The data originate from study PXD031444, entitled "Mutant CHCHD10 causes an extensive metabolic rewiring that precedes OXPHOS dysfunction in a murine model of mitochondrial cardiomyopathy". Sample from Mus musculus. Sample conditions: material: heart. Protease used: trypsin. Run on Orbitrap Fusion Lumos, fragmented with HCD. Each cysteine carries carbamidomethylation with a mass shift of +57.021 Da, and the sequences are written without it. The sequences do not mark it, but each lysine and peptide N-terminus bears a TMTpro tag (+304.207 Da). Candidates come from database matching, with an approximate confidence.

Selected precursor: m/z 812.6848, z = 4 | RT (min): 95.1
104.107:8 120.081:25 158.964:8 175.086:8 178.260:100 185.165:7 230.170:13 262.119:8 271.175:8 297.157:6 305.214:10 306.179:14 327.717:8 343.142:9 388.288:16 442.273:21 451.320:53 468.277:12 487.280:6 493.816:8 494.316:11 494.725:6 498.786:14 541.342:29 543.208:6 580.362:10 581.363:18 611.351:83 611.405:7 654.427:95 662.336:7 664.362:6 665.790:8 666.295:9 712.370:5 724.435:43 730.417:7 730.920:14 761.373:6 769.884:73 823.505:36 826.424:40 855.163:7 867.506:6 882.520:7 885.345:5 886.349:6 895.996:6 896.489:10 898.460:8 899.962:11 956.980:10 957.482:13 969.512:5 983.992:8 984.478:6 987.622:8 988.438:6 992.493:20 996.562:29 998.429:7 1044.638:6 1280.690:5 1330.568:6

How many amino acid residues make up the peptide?
It contains 24 residues.

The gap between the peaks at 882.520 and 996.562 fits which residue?
A difference of 114.042 is observed; it matches asparagine (N), residue mass 114.043.

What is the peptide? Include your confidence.
* HVIPMNPNTDDLFNAVGDGIVLCK | 99%

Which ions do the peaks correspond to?
| m/z | ion |
|---|---|
| 451.320 | y1 +K |
| 611.351 | y2 +C |
| 306.179 | y2++ |
| 724.435 | y3 +L |
| 823.505 | y4 +V |
| 442.273 | b1 +H |
| 541.342 | b2 +V |
| 271.175 | b2++ |
| 654.427 | b3 +I |
| 327.717 | b3++ |
| 882.520 | b5 +PM |
| 996.562 | b6 +N |
| 498.786 | b6++ |
| 712.370 | b10++ |
| 769.884 | b11++ +D |
| 826.424 | b12++ +L |
| 899.962 | b13++ +F |
| 956.980 | b14++ +N |
| 992.493 | b15++ +A |
| 761.373 | b11-NH3++ |
| 983.992 | b15-NH3++ |
| 262.119 | internal-FN |
| 343.142 | internal-PMN |
| 543.208 | internal-PNTDD |
| 120.081 | immonium F |
| 305.214 | whole tag |
| 957.482 | b14++ isotope |

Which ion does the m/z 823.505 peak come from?
Assignment for m/z 823.505: y4, i.e. the last 4 residues (VLCK), charge 1+.